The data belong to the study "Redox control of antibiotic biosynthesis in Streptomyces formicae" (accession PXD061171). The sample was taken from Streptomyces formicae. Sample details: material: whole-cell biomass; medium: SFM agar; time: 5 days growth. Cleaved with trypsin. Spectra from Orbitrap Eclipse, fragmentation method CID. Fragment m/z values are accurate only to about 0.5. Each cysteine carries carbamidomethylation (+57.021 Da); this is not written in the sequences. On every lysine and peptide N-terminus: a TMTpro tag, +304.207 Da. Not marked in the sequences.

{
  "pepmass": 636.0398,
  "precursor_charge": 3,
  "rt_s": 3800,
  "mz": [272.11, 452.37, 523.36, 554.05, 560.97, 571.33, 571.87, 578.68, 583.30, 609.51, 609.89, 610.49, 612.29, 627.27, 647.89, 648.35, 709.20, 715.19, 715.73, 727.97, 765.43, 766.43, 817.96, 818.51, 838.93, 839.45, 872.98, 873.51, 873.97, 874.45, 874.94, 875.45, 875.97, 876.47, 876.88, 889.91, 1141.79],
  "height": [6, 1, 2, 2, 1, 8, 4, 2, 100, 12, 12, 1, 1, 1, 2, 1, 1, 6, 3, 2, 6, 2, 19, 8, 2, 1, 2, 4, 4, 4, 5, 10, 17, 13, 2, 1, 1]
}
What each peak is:
272.11	y2 +PR
612.29	y5 +PNE
571.33	y7++ +PK
765.43	b4
647.89	b6++ +PK
817.96	b9++ +PNE
766.43	b4 iso1
Best match: FAIEPKPNEPR (0.90)
Modifications: only the fixed ones
Elemental formula: C75[13C]14H142N18[15N]4O23
Theoretical neutral mass: 1905.0969 Da
Precursor mass error: +0.3 ppm
Bond coverage: 3 of 10
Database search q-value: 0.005
Protein: Xylose isomerase (xylA, A0ABY3WHP6)
Protein positions: 180-190
Species: Streptomyces formicae
Stretches of unproven order: F1-E4, P5-K6, P7-E9, P10-R11